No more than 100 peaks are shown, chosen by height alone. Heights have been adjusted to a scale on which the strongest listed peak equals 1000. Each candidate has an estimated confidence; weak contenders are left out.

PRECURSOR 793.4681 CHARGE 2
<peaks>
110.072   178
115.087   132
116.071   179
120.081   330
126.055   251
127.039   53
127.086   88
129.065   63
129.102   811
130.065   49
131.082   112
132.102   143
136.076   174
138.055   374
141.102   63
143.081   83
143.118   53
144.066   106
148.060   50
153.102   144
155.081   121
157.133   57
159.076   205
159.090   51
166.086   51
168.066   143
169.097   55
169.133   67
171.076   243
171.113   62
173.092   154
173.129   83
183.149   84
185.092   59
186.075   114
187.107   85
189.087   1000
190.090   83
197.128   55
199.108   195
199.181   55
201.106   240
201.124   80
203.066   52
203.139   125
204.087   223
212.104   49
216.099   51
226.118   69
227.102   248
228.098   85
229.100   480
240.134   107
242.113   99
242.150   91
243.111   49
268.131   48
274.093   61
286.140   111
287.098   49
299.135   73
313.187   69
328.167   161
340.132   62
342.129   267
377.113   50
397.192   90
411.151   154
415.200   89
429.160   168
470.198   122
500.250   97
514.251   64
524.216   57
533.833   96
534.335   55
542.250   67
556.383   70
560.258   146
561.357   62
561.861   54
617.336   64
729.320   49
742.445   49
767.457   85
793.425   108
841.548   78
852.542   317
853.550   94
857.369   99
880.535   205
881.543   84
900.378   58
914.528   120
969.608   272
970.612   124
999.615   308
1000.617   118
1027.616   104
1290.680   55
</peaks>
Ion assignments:
132.102 y1
203.139 y2
533.833 b10^2
534.335 b10^2 isotope
556.383 b5
617.336 y6
841.548 b8
969.608 b9
970.612 b9 isotope
First choice: KVSLKTALQPMVSAL
Est. probability: 0.90
Modified residues: none
Mass error: -3.6 ppm
Bonds covered: 6 of 14
Measured neutral mass: 1584.922 Da

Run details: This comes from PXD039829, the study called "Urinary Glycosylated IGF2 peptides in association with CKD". Source organism: Homo sapiens. The sample: material: urine; method: CE-MS/MS, Orbitrap Velos, positive mode, HCD. The analysis was done without digesting the sample with a protease.